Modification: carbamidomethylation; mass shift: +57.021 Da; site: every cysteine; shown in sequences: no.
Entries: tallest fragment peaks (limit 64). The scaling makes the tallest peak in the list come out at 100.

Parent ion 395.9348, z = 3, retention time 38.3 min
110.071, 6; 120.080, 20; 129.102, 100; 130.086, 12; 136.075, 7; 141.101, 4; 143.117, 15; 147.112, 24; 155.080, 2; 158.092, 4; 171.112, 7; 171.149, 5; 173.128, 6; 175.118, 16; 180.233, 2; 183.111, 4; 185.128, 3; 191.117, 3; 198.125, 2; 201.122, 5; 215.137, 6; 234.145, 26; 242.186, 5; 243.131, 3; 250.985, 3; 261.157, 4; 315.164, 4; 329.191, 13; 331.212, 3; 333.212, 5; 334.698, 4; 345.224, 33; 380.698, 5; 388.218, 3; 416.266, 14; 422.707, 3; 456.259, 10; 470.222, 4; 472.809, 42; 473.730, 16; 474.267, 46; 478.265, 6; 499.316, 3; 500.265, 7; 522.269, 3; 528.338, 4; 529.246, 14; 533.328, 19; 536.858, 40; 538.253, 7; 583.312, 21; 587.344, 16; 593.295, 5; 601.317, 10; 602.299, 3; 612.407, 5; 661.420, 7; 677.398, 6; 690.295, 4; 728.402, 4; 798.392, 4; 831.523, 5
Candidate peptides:
1) IKLGLKSLVSK - 0.70
2) IKLGIKSLVSK - 0.30
The I/L forms fit the peaks equally well.
Identified fragments (top candidate):
129.102: y1-H2O
130.086: y1-NH3
147.112: y1
215.137: y4-NH3(2+)
234.145: y2
242.186: b2
331.212: y6(2+)
333.212: y3
416.266: y8(2+)
472.809: y9(2+)
528.338: y10-NH3(2+)
533.328: y5
536.858: y10(2+)
661.420: y6
831.523: y8

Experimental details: Species: Homo sapiens. Enzyme used for proteolysis: trypsin. Fragmentation | HCD.